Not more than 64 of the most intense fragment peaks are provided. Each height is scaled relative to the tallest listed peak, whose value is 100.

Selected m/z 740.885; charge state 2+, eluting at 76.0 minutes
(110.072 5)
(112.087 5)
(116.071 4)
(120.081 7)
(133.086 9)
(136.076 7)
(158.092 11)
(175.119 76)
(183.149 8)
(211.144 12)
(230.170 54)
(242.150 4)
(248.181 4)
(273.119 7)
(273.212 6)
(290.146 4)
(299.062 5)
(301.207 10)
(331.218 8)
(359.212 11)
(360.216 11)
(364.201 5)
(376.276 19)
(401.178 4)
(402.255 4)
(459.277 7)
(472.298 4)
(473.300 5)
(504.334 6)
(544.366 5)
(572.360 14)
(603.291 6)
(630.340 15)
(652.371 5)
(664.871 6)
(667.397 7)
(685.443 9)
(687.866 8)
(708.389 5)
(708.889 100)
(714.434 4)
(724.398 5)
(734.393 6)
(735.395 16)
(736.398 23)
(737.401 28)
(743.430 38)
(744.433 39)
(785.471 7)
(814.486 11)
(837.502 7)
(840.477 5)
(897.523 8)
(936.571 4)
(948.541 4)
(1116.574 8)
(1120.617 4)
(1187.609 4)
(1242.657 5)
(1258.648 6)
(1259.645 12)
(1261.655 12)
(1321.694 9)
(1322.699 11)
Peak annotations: 175.119 = y1+ +R, 290.146 = y2+ +D, 301.207 = b1+ +[+229.1629]-A, 402.255 = b2+ +T, 459.277 = b3+ +G, 572.360 = b4+ +I, 685.443 = b5+ +I, 814.486 = b6+ +E, 158.092 = y1-NH3+, 273.119 = y2-NH3+, 603.291 = y5-CH4SO+, 1116.574 = y10-CH4SO+, 897.523 = b7-CH4SO+, 1242.657 = b10-CH4SO+, 273.212 = a1+, 544.366 = a4+, 708.889 = p-CH4SO++, 112.087 = imm(R-NH3), 230.170 = whole tag
Putative IDs:
* [+229.1629]-ATGIIEM[+15.9949]VMDR (confidence 0.70)
* [+229.1629]-ATGIIEMVM[+15.9949]DR (confidence 0.30)
Protein match: Myomesin 2 (MYOM2, F7AS17); Location: 1069-1079

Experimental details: Organism of origin: Equus caballus. Experimental condition: strain: Warmblood; material: gluteus medius muscle; mixed groups: myofibrillar myopathy and control horses in one TMT10 set; extract: RIPA buffer protein extract, tryptic peptides. enzyme=trypsin. For these measurements the instrument was Q Exactive HF.